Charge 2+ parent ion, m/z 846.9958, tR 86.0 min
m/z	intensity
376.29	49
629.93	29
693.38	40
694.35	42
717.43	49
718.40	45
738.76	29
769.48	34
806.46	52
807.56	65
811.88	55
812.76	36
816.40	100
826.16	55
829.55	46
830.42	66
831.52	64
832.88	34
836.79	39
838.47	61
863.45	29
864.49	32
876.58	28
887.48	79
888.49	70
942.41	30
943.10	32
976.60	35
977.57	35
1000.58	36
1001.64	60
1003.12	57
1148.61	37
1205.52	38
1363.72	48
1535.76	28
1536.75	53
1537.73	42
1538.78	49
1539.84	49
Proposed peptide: (+229.16)-TSQFLGIC(+125.05)IK(+229.16) 99%
Monoisotopic mass: 1691.9686 Da | Backbone bonds with an ion: 5 of 9 | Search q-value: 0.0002 | From protein: Large ribosomal subunit protein bL19m (Mrpl19, Q9D338) | Residues: 130-139 | Precursor neutral mass: 1691.977 Da | Order taken from the database: T1-F4, C8-I9
Fragment annotation:
- y1, 376.29
- b4, 693.38
- y3, 717.43
- b5, 806.46
- y4, 830.42
- b6, 863.45
- y5, 887.48
- b7, 976.60
- y6, 1000.58

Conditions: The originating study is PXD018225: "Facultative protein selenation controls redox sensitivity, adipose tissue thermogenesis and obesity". Sample species: Mus musculus. Proteins were cut into peptides with trypsin. Acquisition: CID on LTQ Orbitrap Velos. Fragment m/z values are accurate only to about 0.5.